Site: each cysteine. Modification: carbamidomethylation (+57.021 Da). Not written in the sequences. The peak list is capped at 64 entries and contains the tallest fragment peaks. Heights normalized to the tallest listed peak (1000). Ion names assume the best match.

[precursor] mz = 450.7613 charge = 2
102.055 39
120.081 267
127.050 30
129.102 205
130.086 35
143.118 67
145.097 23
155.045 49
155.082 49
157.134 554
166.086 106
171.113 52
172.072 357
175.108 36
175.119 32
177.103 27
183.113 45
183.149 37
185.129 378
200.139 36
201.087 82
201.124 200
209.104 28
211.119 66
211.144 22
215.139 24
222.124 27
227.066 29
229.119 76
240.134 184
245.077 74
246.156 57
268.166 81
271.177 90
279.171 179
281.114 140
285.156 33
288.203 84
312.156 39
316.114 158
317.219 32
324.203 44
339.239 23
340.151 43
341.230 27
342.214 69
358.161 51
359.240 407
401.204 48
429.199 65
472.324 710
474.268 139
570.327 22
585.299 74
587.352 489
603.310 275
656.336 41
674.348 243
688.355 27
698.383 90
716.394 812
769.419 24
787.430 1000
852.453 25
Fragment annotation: 787.430 y7, 716.394 y6, 472.324 y4, 157.134 a2, 587.352 y5, 359.240 y3, 185.129 b2, 201.124 int. DI-28, 316.114 int. AED, 698.383 y6-18, 271.177 y2-17, 288.203 y2, 201.087 int. AE, 229.119 int. DI, 245.077 int. ED, 342.214 y3-17, 429.199 b4, 358.161 int. EDI, 401.204 a4, 340.151 int. EDI-18, 102.055 immonium E, 227.066 int. ED-18, 341.230 y3-18, 769.419 b7, 570.327 y5-17
Peptide matches:
1. IAEDIARL (99%)
PTMs: none
Elemental formula: C39H69N11O13
Mass error: +0.5 ppm
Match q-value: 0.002
Source protein: Vitellogenin-6 (vit-6, P18948)
Residues: 460-467
Protein's organism: Caenorhabditis elegans
Observed mass: 899.508 Da
Order not fixed by the main ion series: none

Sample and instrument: The sample was taken from Caenorhabditis elegans. Sample conditions: strain: syp-4::ha(ie29); gfp::cosa-1(meIs8); genotype: HA-tagged SYP-4, GFP-tagged COSA-1; material: meiotic nuclei from germline; time: young adult (48 hours after L1); medium: peptone-enriched nematode growth medium with E. coli OP50; treatment: bait: anti-HA antibody (SYP-4::HA); extract: anti-HA immunoprecipitation, in-gel digestion. The peptides come from proteins digested with chymotrypsin.